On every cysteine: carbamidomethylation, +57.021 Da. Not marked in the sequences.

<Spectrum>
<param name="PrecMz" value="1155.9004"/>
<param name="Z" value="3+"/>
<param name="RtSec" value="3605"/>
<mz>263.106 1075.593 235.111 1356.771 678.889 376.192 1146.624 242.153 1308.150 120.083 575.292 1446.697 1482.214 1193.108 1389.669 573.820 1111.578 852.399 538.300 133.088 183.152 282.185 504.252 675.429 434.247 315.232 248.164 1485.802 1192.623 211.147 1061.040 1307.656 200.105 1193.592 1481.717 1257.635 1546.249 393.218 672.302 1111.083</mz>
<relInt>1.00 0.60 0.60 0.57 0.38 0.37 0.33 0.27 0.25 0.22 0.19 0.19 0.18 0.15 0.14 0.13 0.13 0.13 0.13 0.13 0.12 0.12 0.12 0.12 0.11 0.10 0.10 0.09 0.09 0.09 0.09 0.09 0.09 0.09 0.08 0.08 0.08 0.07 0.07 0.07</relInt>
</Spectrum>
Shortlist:
* DFIQANYTEYTGDDSFLEPIAPSTDKLWTK 90%
Monoisotopic mass: 3464.6300 Da
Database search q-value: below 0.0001
Residues whose order the peaks leave open: D1-F2, N6-Y7, T8-L17, P19-I20, P22-D25, K26-L27, T29-K30
Assignments: immonium F (120.08), internal PI-CO (183.15), internal QA (200.11), internal PI (211.15), a2 (235.11), internal IQ (242.15), y2 (248.16), b2 (263.11), internal PIA (282.19), b3 (376.19), y3 (434.25), b4 (504.25), y9++ (538.30), y10++ (573.82), b5 (575.29), b6-NH3 (672.30), y5 (675.43), y12++ (678.89), b7 (852.40), y9 (1075.59), y10 (1146.62), y23++ (1307.66), y23++ iso1 (1308.15), y12 (1356.77), y26++ (1481.72), y26++ iso1 (1482.21), y13 (1485.80)

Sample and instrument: Protease used: trypsin. The measurements used Q Exactive HF-X as the mass spectrometer and HCD for fragmentation.